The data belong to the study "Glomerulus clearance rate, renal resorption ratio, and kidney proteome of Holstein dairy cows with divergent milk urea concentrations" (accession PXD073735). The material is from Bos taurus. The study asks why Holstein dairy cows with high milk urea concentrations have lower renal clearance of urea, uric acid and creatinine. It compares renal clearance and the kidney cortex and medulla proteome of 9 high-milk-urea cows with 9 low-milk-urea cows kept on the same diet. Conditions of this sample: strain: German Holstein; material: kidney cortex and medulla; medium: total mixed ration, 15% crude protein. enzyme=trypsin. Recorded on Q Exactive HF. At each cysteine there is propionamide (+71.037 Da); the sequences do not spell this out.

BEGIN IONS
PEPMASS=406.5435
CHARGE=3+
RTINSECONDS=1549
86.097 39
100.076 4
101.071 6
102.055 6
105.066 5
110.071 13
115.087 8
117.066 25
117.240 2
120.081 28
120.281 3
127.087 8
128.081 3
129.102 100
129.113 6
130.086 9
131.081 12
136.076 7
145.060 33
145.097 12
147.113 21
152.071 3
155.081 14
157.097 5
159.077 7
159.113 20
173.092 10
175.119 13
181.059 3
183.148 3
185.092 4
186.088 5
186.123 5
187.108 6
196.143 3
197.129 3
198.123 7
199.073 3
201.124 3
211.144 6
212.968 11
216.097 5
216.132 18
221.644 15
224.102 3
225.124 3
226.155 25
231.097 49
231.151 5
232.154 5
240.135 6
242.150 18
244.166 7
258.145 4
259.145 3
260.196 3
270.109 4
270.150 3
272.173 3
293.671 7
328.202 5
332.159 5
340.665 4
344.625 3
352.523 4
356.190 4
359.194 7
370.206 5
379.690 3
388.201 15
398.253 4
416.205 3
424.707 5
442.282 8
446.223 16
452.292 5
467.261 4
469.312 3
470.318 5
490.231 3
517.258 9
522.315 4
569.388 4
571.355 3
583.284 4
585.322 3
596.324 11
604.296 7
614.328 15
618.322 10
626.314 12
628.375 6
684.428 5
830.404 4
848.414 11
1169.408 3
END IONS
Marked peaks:
a2+	117.066
imm(F)	120.081
b2+	145.060
b3-H2O+	224.102
y2+	231.097
internal-PFS	332.159
y3+	359.194
b4+	370.206
y8++	424.707
y4+	446.223
b5+	467.261
internal-PFSAS	490.231
y5+	517.258
b6-H2O+	596.324
y6+	604.296
b6+	614.328
internal-PFSASK	618.322
y8-H2O+	830.404
y8+	848.414
Ranking:
1. SGPKPFSASKPD (confidence 99%)
Molecular formula: C54H84N14O18 | Calculated monoisotopic mass: 1216.6088 Da | Error: -0.1 ppm | Matched intensity: 28% | Bond coverage: 8 of 11 | Protein: Adenylyl cyclase-associated protein 1 (CAP1, Q3SYV4) | Organism: Bos taurus | Neutral mass: 1216.609 Da | Termini: one end was not made by the enzyme | Stretches of unproven order: S1-G2, P3-K4, P11-D12